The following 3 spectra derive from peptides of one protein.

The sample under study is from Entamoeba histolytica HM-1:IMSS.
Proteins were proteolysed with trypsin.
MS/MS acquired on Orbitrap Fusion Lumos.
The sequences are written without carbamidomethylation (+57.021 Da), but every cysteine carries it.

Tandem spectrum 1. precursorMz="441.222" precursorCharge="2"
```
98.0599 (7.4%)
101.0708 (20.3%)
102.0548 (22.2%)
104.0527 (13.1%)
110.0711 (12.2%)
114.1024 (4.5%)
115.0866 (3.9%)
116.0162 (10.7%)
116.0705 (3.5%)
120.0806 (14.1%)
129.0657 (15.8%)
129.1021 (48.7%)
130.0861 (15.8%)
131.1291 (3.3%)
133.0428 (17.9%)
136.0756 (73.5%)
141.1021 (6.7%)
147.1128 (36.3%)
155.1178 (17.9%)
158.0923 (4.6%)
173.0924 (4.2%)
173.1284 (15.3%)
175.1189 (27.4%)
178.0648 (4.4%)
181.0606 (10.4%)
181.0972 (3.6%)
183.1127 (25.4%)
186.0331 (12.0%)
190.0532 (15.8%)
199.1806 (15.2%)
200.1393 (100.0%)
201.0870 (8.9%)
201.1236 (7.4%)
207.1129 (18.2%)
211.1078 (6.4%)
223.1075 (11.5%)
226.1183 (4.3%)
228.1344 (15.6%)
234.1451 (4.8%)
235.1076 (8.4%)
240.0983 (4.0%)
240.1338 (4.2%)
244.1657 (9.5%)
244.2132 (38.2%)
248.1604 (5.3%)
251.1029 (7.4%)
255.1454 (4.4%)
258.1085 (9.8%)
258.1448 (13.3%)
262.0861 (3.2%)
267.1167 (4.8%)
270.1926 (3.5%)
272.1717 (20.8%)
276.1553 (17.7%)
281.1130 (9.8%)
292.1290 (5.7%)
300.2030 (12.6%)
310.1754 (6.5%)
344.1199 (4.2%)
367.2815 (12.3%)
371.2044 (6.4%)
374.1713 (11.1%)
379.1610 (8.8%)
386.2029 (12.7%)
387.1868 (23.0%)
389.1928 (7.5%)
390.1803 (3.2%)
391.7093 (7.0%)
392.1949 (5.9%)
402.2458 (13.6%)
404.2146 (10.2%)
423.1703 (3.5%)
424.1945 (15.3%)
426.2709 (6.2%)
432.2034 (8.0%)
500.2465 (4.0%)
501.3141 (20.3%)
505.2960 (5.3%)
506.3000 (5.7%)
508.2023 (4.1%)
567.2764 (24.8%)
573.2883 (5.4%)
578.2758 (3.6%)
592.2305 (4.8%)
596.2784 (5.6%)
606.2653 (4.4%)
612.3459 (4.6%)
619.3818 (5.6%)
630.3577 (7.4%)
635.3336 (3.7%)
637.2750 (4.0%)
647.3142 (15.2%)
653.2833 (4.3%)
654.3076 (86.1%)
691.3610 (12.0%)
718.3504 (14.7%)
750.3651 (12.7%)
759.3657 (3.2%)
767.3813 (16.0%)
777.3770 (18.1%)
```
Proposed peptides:
- NLSYQEK (confidence 99%)
Peak assignments:
ion	m/z
imm(Q)	101.0708
imm(E)	102.0548
y1-H2O	129.1021
y1-NH3	130.0861
imm(Y)	136.0756
y1	147.1128
a2	200.1393
b2-NH3	211.1078
b2	228.1344
y2-H2O	258.1448
y2	276.1553
int(SYQ)	379.1610
y3-H2O	386.2029
y3-NH3	387.1868
y3	404.2146
int(SYQE)	508.2023
y4	567.2764
y5	654.3076
y6-NH3	750.3651
Probably mixed in: YAFEHSK, charge 2, m/z 441.21; its peaks: y2 234.1451, b2 235.1076, y3 371.2044, y4 500.2465, y5 647.3142, y6 718.3504

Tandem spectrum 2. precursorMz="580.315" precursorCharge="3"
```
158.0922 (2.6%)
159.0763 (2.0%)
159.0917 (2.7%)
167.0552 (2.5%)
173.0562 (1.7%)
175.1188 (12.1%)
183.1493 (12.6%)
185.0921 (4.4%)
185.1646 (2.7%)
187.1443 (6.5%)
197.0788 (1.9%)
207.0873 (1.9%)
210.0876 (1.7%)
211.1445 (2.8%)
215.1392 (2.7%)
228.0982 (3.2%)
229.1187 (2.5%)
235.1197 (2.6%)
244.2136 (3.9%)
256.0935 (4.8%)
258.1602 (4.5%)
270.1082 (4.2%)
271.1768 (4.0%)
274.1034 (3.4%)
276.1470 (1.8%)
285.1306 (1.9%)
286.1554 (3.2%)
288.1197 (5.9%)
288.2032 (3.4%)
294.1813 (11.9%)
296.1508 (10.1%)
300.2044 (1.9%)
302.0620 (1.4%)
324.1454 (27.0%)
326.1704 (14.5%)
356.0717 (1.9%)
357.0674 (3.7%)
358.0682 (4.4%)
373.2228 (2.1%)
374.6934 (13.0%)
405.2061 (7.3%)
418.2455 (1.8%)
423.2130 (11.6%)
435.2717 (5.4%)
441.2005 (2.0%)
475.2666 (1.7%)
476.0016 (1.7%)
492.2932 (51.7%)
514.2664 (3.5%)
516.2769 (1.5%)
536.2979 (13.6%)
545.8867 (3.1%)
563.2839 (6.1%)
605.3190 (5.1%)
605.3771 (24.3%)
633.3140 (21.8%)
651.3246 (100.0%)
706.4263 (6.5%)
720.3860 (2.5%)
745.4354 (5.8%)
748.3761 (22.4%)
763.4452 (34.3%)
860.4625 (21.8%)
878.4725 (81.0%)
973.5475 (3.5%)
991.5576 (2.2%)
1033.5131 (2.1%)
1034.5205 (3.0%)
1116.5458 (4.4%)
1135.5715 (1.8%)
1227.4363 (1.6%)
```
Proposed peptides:
- HWVLDPIDGTLGFLR (confidence 99%)
Peak assignments:
ion	m/z
y1-NH3	158.0922
int(GT)	159.0763
imm(W)	159.0917
int(DG)	173.0562
y1	175.1188
int(PI-CO)	183.1493
int(TL-CO)	187.1443
int(PI)	211.1445
int(TL)	215.1392
int(LD)	229.1187
int(DGT-H2O)	256.0935
int(WV-CO)	258.1602
y2-NH3	271.1768
int(DGT)	274.1034
int(WV)	286.1554
y2	288.2032
a2	296.1508
b2	324.1454
int(LDP)	326.1704
y7-H2O²⁺	373.2228
b6²⁺	374.6934
b3-H2O	405.2061
y3-NH3	418.2455
b3	423.2130
y3	435.2717
int(DPID)	441.2005
y4-NH3	475.2666
y4	492.2932
int(WVLD)	514.2664
b4	536.2979
y5	605.3771
b5-H2O	633.3140
b5	651.3246
y6	706.4263
a6	720.3860
y7-H2O	745.4354
b6	748.3761
y7	763.4452
y8-H2O	860.4625
y8	878.4725
y9-H2O	973.5475
y9	991.5576
b9	1033.5131
b10-H2O	1116.5458

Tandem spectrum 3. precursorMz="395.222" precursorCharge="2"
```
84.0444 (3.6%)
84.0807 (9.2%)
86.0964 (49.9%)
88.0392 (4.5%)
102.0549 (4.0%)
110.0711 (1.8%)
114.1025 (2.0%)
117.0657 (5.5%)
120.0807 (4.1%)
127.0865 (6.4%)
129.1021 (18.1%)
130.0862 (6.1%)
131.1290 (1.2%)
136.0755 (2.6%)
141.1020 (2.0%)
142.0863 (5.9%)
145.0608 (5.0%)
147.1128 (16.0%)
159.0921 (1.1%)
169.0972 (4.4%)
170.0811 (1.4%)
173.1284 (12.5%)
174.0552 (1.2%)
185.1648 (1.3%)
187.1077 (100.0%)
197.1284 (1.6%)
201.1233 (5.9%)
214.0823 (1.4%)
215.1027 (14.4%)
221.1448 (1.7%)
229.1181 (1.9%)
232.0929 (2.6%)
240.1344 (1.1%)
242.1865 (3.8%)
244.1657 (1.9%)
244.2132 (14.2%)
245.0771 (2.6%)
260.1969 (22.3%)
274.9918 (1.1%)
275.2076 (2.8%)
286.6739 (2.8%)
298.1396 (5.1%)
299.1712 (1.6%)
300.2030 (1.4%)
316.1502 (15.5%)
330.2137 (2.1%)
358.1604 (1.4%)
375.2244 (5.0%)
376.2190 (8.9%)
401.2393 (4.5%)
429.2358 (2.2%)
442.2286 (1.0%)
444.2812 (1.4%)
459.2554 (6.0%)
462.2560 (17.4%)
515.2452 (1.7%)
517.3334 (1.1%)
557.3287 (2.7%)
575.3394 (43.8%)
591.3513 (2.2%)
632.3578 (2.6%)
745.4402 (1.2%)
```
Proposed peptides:
- DVLSDLK (confidence 99%)
Peak assignments:
ion	m/z
imm(K-NH3)	84.0807
imm(L/I)	86.0964
a1	88.0392
y1-H2O	129.1021
y1-NH3	130.0862
y1	147.1128
int(LS-CO)	173.1284
a2	187.1077
int(LS)	201.1233
b2	215.1027
int(DL)	229.1181
y2-H2O	242.1865
y2	260.1969
int(LSD-H2O)	298.1396
int(LSD)	316.1502
y3	375.2244
int(LSDL)	429.2358
y4	462.2560
y5-H2O	557.3287
y5	575.3394

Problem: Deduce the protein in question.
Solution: 3',5'-bisphosphate nucleotidase (EHI_193350, C4M4T9).

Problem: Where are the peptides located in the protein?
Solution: HWVLDPIDGTLGFLR (114-128), NLSYQEK (248-254), DVLSDLK (311-317).

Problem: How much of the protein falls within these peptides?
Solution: They cover 9% of the protein, 29 of its 317 residues.